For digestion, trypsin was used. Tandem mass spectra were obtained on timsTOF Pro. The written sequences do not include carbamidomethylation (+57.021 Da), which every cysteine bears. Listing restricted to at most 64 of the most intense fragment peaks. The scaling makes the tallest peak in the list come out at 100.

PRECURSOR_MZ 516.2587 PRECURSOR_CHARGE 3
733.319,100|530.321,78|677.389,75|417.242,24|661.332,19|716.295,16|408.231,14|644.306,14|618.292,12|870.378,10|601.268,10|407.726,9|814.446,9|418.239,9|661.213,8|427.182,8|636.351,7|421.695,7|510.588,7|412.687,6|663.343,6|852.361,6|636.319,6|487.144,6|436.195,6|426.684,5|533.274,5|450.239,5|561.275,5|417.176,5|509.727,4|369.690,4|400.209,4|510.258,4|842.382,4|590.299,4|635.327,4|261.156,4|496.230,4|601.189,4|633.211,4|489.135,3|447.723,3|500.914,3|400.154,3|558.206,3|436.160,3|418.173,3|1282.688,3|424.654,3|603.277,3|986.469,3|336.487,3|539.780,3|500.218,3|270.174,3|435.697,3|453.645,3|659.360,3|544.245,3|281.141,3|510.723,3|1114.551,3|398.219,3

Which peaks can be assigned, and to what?
int(FL) 261.156 | b4++ 281.141 | int(DHF) 400.154 | y3-NH3 400.209 | y6++ 407.726 | y3 417.242 | b7-H2O++ 426.684 | b7-NH3++ 427.182 | b7++ 435.697 | b8-H2O++ 500.218 | precursor-H2O+++ 510.258 | precursor-NH3+++ 510.588 | y4 530.321 | a4 533.274 | b4-NH3 544.245 | b4 561.275 | a5 590.299 | b5-NH3 601.268 | b5 618.292 | y5 677.389 | b6-NH3 716.295 | b6 733.319 | y6 814.446 | a7 842.382 | b7-H2O 852.361 | b7 870.378 | y9 1114.551

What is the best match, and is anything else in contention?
{"REFQGDHFLLER": "99%"}